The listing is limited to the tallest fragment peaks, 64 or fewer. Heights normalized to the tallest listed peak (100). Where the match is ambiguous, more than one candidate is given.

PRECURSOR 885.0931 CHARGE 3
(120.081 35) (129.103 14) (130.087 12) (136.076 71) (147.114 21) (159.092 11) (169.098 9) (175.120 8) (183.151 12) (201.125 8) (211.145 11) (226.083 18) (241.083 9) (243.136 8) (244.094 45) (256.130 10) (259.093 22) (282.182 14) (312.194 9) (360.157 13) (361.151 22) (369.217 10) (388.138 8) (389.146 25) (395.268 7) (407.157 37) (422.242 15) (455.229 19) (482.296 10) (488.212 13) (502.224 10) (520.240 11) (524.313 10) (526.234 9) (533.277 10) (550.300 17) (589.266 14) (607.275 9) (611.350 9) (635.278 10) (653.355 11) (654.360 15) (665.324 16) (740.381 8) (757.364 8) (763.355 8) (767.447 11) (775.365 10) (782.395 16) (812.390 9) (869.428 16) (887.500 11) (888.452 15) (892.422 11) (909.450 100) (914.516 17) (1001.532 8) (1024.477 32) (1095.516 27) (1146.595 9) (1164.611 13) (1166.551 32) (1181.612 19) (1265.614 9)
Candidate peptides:
- ENYISPALLEEEVAADPFDQFQK	0.99
Mods: none
Molecular formula: C120H177N27O41
Cleavages seen: 17 of 22
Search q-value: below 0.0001
Fragment annotation: 909.45 y7, 136.08 Imm-Y, 244.09 b2, 407.16 b3, 120.08 Imm-F, 1166.55 y10, 1024.48 y8, 1095.52 y9, 389.15 b3-H2O, 259.09 int(EE), 147.11 y1, 455.23 y7++, 226.08 b2-H2O, 550.30 y4, 665.32 y5, 888.45 b8, 422.24 y3, 129.10 y1-H2O, 589.27 b5-H2O, 282.18 int(PAL), 360.16 int(DPF), 488.21 int(PFDQ), 130.09 y1-NH3, 653.36 int(PALLEE), 520.24 b4, 892.42 y7-NH3, 533.28 y4-NH3, 524.31 int(PALLE), 775.37 b7, 369.22 int(ISPA), 256.13 int(SPA), 1265.61 y11, 812.39 y6, 607.28 b5, 241.08 int(EE-H2O), 169.10 int(PA), 243.14 int(LE), 201.13 int(IS), 388.14 int(EEE), 1001.53 b9, 395.27 int(PALL)

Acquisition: Proteolysis was carried out with trypsin. Which fragmentation method? HCD.